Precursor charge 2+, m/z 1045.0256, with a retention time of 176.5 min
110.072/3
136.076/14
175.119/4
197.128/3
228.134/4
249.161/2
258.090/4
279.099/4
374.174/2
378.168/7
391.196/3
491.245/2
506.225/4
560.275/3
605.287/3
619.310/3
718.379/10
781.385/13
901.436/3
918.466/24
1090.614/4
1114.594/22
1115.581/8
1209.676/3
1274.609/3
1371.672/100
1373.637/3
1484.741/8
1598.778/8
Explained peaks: 1371.672 (y11), 918.466 (y7), 1114.594 (y9), 136.076 (immonium Y), 718.379 (b6), 1484.741 (y12), 1598.778 (y13), 378.168 (b3), 228.134 (LN internal), 506.225 (DYLN internal), 258.090 (PC[Carbamidomethyl] internal), 175.119 (y1), 279.099 (DY internal), 391.196 (YLN internal), 1274.609 (y10), 901.436 (y7-NH3), 197.128 (PV internal), 605.287 (b5), 491.245 (b4)
Best match: VDYLNLPC[Carbamidomethyl]PVPFEEIQR (confidence 99%)
Precursor mass error: +0.8 ppm
Backbone bonds with an ion: 8 of 16
Order not shown by the fragments: V1-Y3, P9-V10, P11-Q16

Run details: Digestion: trypsin. Recorded on Q Exactive.